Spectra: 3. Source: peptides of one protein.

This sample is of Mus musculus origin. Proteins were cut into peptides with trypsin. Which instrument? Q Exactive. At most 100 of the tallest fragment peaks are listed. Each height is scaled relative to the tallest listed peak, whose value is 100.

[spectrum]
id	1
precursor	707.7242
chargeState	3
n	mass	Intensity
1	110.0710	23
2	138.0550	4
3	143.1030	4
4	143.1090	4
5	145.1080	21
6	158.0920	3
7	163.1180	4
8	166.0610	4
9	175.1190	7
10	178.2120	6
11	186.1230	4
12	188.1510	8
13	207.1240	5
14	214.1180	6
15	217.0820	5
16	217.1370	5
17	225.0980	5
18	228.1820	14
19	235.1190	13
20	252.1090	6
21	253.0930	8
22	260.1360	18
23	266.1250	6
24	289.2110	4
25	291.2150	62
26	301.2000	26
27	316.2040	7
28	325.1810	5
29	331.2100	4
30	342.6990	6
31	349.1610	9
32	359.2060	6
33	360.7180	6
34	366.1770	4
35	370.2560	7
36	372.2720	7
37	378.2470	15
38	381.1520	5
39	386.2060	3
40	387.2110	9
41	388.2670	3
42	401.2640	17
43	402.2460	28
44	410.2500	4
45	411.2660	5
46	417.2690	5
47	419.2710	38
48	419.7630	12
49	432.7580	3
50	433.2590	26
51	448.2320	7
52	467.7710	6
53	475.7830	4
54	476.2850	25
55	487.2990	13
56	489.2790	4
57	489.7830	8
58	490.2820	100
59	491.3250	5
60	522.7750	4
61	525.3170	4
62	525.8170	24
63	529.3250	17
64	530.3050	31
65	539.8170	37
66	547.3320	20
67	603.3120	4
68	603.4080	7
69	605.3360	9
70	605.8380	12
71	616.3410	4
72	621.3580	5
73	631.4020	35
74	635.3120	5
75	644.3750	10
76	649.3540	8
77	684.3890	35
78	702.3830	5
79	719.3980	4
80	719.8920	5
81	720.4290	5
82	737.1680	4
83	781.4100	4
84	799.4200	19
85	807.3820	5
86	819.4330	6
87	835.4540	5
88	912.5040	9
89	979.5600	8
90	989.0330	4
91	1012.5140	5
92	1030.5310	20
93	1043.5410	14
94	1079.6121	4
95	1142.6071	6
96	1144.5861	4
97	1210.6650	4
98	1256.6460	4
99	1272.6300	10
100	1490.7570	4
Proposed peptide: (+144.10)-DVK(+144.10)PHNVMIDHQQK(+144.10) (secure)
Interpreted peaks: 110.07 immonium H, 145.11 cleaved tag, 186.12 int NV-CO, 207.12 int PH-CO, 214.12 int NV, 225.10 int DH-CO, 235.12 int PH, 252.11 int HN, 253.09 int DH, 260.14 b1, 266.13 int HQ, 291.22 y1, 316.20 b3²⁺, 331.21 a2, 342.70 y4²⁺, 349.16 int PHN, 359.21 b2, 366.18 int IDH, 370.26 int K(+144.10)P, 372.27 int VK(+144.10), 381.15 int DHQ, 401.26 y2-H2O, 402.25 y2-NH3, 419.27 y2, 433.26 b5²⁺, 448.23 int PHNV, 490.28 b6²⁺, 529.33 y3-H2O, 530.31 y3-NH3, 539.82 b7²⁺, 547.33 y3, 603.41 a3, 605.34 b8²⁺, 605.84 b8²⁺ iso1, 621.36 int K(+144.10)PHN, 631.40 b3, 684.39 y4, 719.40 b10²⁺, 781.41 y5-H2O, 799.42 y5, 912.50 y6, 979.56 b6, 1043.54 y7, 1142.61 y8, 1256.65 y9, 1490.76 y11

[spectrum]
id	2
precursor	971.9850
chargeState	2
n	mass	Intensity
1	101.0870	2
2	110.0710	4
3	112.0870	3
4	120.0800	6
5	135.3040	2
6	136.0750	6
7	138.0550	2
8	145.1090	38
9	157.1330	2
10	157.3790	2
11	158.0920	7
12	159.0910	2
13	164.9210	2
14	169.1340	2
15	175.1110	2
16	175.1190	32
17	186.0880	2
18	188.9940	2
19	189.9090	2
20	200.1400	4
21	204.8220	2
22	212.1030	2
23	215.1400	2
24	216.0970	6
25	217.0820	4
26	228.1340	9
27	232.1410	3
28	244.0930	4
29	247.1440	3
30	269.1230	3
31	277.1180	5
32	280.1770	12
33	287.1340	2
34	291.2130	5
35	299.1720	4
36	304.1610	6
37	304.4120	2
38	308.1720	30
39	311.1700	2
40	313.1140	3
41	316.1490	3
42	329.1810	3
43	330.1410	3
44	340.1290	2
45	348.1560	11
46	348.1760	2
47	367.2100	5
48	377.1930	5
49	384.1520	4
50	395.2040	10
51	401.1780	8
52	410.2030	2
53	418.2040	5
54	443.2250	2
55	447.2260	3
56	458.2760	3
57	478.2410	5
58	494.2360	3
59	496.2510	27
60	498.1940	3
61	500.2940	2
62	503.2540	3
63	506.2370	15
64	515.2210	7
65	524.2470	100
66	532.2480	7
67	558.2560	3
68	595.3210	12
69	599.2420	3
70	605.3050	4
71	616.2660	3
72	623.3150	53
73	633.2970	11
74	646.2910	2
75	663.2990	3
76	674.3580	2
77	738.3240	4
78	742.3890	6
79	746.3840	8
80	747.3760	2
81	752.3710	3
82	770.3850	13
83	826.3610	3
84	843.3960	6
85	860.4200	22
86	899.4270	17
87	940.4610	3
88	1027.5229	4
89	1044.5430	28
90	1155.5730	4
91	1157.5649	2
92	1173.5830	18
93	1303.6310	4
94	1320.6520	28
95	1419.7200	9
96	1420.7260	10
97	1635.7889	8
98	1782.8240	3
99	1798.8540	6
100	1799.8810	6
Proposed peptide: (+144.10)-YSEVFEAINITNNER (secure)
Interpreted peaks: 112.09 immonium R-NH3, 120.08 immonium F, 136.08 immonium Y, 145.11 cleaved tag, 158.09 y1-NH3, 175.12 y1, 200.14 int IN-CO, 215.14 int IT, 216.10 int TN, 217.08 int SE, 228.13 int IN, 244.09 int NE, 247.14 int VF, 277.12 int FE, 280.18 a1, 287.13 y2-NH3, 299.17 int AIN, 304.16 y2, 308.17 b1, 311.17 int NIT-H2O, 316.15 int SEV, 329.18 int NIT, 330.14 int TNN, 348.16 int FEA, 367.21 a2, 377.19 b2-H2O, 395.20 b2, 401.18 y3-NH3, 418.20 y3, 443.23 int NITN, 447.23 int VFEA, 496.25 a3, 506.24 b3-H2O, 515.22 y4-NH3, 524.25 b3, 532.25 y4, 595.32 a4, 605.31 b4-H2O, 616.27 y5-NH3, 623.32 b4, 633.30 y5, 742.39 a5, 746.38 y6, 752.37 b5-H2O, 770.39 b5, 843.40 y7-NH3, 860.42 y7, 899.43 b6, 1027.52 y9-NH3, 1044.54 y9, 1155.57 y10-H2O, 1173.58 y10, 1303.63 y11-NH3, 1320.65 y11, 1419.72 y12, 1420.73 y12 iso1, 1635.79 y14

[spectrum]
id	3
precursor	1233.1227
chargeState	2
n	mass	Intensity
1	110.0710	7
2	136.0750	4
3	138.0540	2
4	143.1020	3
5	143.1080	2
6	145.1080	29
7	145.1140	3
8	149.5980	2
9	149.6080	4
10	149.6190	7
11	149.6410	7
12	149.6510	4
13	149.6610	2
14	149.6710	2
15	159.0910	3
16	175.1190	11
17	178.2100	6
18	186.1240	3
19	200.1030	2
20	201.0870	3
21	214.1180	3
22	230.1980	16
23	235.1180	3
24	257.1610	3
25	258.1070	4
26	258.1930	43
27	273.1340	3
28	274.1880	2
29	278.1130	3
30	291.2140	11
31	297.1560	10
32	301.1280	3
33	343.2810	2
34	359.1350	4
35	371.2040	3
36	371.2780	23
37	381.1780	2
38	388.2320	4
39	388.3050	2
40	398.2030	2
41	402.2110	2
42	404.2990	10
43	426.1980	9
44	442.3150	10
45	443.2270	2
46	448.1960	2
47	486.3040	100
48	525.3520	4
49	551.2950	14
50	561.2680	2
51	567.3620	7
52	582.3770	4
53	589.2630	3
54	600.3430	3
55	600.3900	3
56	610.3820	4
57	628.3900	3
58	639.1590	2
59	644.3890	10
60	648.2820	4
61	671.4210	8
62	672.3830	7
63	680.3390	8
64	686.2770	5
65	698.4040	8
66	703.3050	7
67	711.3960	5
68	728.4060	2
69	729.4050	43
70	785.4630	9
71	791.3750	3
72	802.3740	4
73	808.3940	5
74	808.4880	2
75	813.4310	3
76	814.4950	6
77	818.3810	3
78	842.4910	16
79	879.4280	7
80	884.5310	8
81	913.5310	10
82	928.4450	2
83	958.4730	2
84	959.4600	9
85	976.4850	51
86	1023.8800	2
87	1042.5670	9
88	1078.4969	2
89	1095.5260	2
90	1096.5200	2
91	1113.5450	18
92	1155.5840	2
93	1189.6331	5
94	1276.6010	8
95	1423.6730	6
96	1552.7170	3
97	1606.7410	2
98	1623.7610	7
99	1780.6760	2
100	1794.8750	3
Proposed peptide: (+144.10)-LIDWGLAEFYHPAQEYNVR (secure)
Interpreted peaks: 110.07 immonium H, 136.08 immonium Y, 145.11 cleaved tag, 159.09 immonium W, 175.12 y1, 186.12 int NV-CO, 200.10 int AQ, 201.09 int AE, 214.12 int NV, 230.20 a1, 235.12 int HP, 257.16 y2-NH3, 258.11 int QE, 258.19 b1, 273.13 int YH-CO, 274.19 y2, 278.11 int YN, 297.16 int PAQ, 301.13 int YH, 343.28 a2, 359.14 int DWG, 371.20 y3-NH3, 371.28 b2, 388.23 y3, 426.20 int PAQE, 448.20 int FYH, 486.30 b3, 551.30 y4, 589.26 int PAQEY, 644.39 a4, 672.38 b4, 680.34 y5, 703.31 int PAQEYN, 711.40 b5-H2O, 729.41 b5, 791.38 y6-NH3, 808.39 y6, 814.50 a6, 842.49 b6, 879.43 y7, 913.53 b7, 958.47 y8-H2O, 959.46 y8-NH3, 976.49 y8, 1042.57 b8, 1095.53 y9-H2O, 1096.52 b17²⁺, 1113.55 y9, 1189.63 b9, 1276.60 y10, 1423.67 y11, 1552.72 y12, 1606.74 y13-NH3, 1623.76 y13

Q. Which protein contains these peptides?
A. Casein kinase II subunit alpha' (Csnk2a2, O54833).

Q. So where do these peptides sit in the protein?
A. YSEVFEAINITNNER (51-65), DVKPHNVMIDHQQK (157-170), LIDWGLAEFYHPAQEYNVR (174-192).

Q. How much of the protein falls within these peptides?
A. 14% of the sequence (48 out of 350 residues).